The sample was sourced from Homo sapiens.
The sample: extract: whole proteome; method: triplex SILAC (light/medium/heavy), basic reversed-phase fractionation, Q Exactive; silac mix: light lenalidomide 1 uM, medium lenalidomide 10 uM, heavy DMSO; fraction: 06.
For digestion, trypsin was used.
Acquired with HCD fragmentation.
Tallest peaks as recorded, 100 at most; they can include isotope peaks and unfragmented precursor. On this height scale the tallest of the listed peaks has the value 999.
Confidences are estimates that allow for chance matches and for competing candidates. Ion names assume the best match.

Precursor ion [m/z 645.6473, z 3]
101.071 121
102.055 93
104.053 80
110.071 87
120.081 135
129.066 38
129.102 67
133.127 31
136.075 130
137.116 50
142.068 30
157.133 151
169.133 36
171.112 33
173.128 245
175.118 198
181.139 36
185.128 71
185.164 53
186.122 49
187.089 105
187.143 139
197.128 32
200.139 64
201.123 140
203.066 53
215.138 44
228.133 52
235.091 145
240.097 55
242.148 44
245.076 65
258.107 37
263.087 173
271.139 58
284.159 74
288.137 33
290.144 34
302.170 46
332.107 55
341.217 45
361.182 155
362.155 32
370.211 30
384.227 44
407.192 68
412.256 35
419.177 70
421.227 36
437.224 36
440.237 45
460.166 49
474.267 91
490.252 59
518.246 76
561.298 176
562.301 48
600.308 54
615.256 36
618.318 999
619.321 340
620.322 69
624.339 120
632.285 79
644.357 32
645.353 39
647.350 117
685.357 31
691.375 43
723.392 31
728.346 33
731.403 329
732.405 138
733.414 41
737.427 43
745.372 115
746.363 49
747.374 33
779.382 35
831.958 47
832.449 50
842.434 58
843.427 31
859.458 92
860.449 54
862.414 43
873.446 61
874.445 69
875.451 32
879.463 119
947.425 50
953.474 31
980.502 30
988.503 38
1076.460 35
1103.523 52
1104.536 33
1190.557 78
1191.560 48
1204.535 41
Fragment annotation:
| m/z | ion |
|---|---|
| 101.07 | imm. Q |
| 102.06 | imm. E |
| 104.05 | imm. M |
| 157.13 | internal IA-CO |
| 171.11 | internal LG |
| 173.13 | internal IS-CO |
| 175.12 | y1 |
| 185.13 | internal IA |
| 200.14 | internal NI-CO |
| 201.12 | internal IS |
| 203.07 | internal SD |
| 228.13 | internal NI |
| 235.09 | a2 |
| 240.10 | internal EQ-H2O |
| 242.15 | internal QL |
| 245.08 | b2-H2O |
| 258.11 | internal EQ |
| 263.09 | b2 |
| 271.14 | internal GVN |
| 288.14 | internal MVG |
| 290.14 | y2 |
| 332.11 | internal SDE |
| 361.18 | y3 |
| 362.16 | b3 |
| 419.18 | b4 |
| 421.23 | y8-H2O^2+ |
| 460.17 | internal SDEQ |
| 474.27 | y4 |
| 490.25 | a5 |
| 518.25 | b5 |
| 561.30 | y5 |
| 562.30 | y5 13C |
| 600.31 | y6-H2O |
| 615.26 | b6-NH3 |
| 618.32 | y6 |
| 619.32 | y6 13C |
| 620.32 | y6 13C2 |
| 632.29 | b6 |
| 728.35 | b7-NH3 |
| 731.40 | y7 |
| 732.41 | y7 13C |
| 733.41 | y7 13C2 |
| 745.37 | b7 |
| 842.43 | y8-NH3 |
| 859.46 | y8 |
| 947.43 | b9 |
| 988.50 | y9 |
| 1076.46 | b10 |
| 1103.52 | y10 |
| 1104.54 | y10 13C |
| 1190.56 | y11 |
| 1191.56 | y11 13C |
| 1204.54 | b11 |
Sequence: MMVGVNISDEQLGSIADR
Estimated probability: 0.99
Cleavages seen: 16 of 17 | Source protein: Calcineurin B homologous protein 1 (CHP1, Q99653) | Species: Homo sapiens | Order taken from the database: none